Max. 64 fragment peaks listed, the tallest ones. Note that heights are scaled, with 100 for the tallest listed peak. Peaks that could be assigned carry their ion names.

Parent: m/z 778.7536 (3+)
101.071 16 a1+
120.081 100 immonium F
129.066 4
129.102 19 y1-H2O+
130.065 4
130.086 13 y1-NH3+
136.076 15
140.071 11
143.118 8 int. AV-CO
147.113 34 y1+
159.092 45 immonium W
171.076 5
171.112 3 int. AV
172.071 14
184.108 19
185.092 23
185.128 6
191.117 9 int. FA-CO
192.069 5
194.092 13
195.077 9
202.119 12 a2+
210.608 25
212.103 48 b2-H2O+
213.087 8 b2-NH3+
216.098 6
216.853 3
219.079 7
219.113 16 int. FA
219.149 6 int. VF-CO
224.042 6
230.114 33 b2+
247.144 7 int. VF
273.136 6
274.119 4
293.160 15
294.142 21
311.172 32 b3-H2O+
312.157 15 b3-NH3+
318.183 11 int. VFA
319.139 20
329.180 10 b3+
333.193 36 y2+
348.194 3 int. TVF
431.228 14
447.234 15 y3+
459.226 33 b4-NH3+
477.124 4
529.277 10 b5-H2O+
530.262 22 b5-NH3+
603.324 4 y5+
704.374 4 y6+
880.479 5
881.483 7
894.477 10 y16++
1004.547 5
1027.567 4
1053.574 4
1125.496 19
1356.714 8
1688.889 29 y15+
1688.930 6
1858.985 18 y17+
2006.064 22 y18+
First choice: QTVFAVSTSETRPILTGVNWK
Estimated probability: 0.99
Theoretical neutral mass: 2333.2379 Da | Precursor error: +0.4 ppm | Source protein: Beta sliding clamp (dnaN, P05649) | Residues: 148-168 | Neutral mass: 2333.239 Da

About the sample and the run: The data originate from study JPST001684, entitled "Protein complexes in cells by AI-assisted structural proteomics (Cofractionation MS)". organism=Bacillus subtilis subsp. subtilis str. 168. Conditions of this sample: strain: 168. Enzyme: trypsin. Analysis was carried out on Q Exactive.